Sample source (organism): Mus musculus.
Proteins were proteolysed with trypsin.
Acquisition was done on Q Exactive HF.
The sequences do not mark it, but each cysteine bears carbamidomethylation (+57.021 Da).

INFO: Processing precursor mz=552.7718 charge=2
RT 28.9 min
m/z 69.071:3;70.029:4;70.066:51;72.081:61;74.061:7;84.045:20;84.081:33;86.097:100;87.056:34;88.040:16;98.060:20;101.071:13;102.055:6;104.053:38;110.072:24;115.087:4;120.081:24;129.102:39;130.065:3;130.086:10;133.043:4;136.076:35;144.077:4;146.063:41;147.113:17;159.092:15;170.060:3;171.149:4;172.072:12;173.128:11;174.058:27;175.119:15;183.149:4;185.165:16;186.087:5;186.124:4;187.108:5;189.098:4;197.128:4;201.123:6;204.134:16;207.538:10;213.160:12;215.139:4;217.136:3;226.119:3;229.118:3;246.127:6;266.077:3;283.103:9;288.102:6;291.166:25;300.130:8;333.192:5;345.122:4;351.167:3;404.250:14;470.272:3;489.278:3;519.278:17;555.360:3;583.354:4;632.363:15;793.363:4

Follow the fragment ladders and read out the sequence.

A neutral mass of 1103.529 Da follows from the precursor at m/z 552.7718 with charge 2+.

From a start of water plus a proton (19.018), the y ions read from the C-terminal end:
y1 147.113: +128.095 = K
y2 204.134: +57.021 = G
y3 291.166: +87.032 = S
y4 404.250: +113.084 = L/I
y5 519.278: +115.028 = D
y6 632.363: +113.085 = L/I
How far from the last y ion to MH+? 472.17 = an unresolved gap

Reading from the N-terminal end, the b series starts at a proton (1.007):
b1 174.058: +173.051 = M with the terminal +42.01
b2 288.102: +114.044 = N
b3 345.122: +57.020 = G

Between the cleavages of b 345.122 and y 632.363, by the precursor mass: 128.06 = Q

The matching peptide is [Acetyl]-MNGQLDLSGK; 1103.528 Da is its calculated mass. Caveat: nothing in these steps tells L from I.

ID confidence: 0.99
Interpreted peaks:
  84.045 imm(Q-NH3)
  84.081 imm(K-NH3)
  86.097 imm(L/I)
  87.056 imm(N)
  88.040 imm(D)
  101.071 imm(Q)
  104.053 imm(M)
  129.102 y1-H2O
  130.086 y1-NH3
  146.063 a1
  147.113 y1
  174.058 b1
  186.124 y2-H2O
  187.108 y2-NH3
  204.134 y2
  288.102 b2
  291.166 y3
  300.130 int(NGQ)
  345.122 b3
  404.250 y4
  519.278 y5
  632.363 y6